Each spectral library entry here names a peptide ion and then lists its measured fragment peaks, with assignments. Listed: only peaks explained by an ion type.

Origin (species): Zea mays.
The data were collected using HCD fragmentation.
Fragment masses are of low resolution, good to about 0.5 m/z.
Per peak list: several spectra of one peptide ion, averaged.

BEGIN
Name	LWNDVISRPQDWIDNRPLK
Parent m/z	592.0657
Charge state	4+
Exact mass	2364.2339
ProductMz,RelativeIntensity,annotation
147.16,16,y1
159.16,36,immonium W
260.23,10,y2
272.30,30,a2
300.23,51,b2
314.33,11,y5^2+
627.55,32,y5
742.54,25,y6
813.21,64,y13^2+
855.65,21,y7
869.72,100,y14^2+
919.26,38,y15^2+
976.76,23,y16^2+
1033.80,11,y17^2+
1041.75,12,y8
END
Chance of being right: 98%

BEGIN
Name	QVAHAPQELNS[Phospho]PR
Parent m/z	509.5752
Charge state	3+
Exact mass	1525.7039
ProductMz,RelativeIntensity,annotation
157.10,7,y1-18
175.12,19,y1
272.17,74,y2
281.05,73,b3-18
298.99,71,b3
302.55,8,b6^2+
341.11,19,y3-98
419.21,62,b4-17
420.28,12,b4-17 M+1
422.42,7,b8-18^2+
455.22,73,y4-98
456.28,15,y4-98 M+1
461.69,7,y8-98^2+
462.36,12,y7^2+
490.26,100,b5-17
491.27,25,b5-17 M+1
553.28,18,y4
568.36,28,y5-98
569.32,9,y5-98 M+1
586.23,7,b6-18
604.42,28,b6
666.32,9,y5
697.38,22,y6-98
777.18,7,y6-18
END
Chance of being right: 99%

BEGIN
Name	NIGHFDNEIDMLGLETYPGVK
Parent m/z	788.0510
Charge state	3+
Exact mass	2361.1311
ProductMz,RelativeIntensity,annotation
136.05,8,immonium Y
147.23,8,y1
200.19,16,a2
228.26,8,b2
246.27,6,y2
303.27,7,y3
382.33,6,y4-18
400.34,100,y4
401.37,22,y4 M+1
422.35,7,b4
464.43,10,b8^2+
563.42,20,y5
564.38,8,y5 M+1
569.49,12,b10-18^2+ or b5
578.47,31,b10^2+
664.46,29,y6
665.43,9,y6 M+1
684.42,7,b6
700.43,10,b12^2+
775.51,7,y7-18
793.53,34,y7
794.57,11,y7 M+1
798.47,9,b7
899.51,5,a8
906.64,17,y8
907.60,7,y8 M+1
910.51,13,b8-17
911.50,7,b8-17 M+1
927.48,41,b8
928.49,29,b8 M+1
945.57,7,y9-18
963.65,75,y9
964.61,30,y9 M+1
1040.55,9,b9
1041.56,8,b9 M+1
1076.65,13,y10
1077.68,6,y10 M+1
1138.59,11,b10-17
1139.58,5,b10-17 M+1
1155.62,56,b10
1156.56,27,b10 M+1
1286.66,26,b11
1287.64,12,b11 M+1
1456.77,6,b13
END
Chance of being right: 99%

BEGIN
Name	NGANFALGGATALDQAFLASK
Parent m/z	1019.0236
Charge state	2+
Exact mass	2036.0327
ProductMz,RelativeIntensity,annotation
234.21,30,y2
357.23,27,b4
487.29,30,b5-17
504.29,22,b5
547.36,10,a6
558.36,42,b6-17
636.48,25,y6
671.42,24,b7-17
672.45,13,b7-17 M+1
728.45,12,b8-17
879.58,26,y8
880.55,17,y8 M+1
992.64,24,y9
1027.64,11,b12-18
1164.72,30,y11
1165.72,17,y11 M+1
1235.76,15,y12
1292.75,36,y13
1293.78,25,y13 M+1
1349.80,100,y14
1350.78,86,y14 M+1
1462.90,44,y15
1463.88,37,y15 M+1
1533.91,25,y16
1534.93,25,y16 M+1
END
Chance of being right: 99%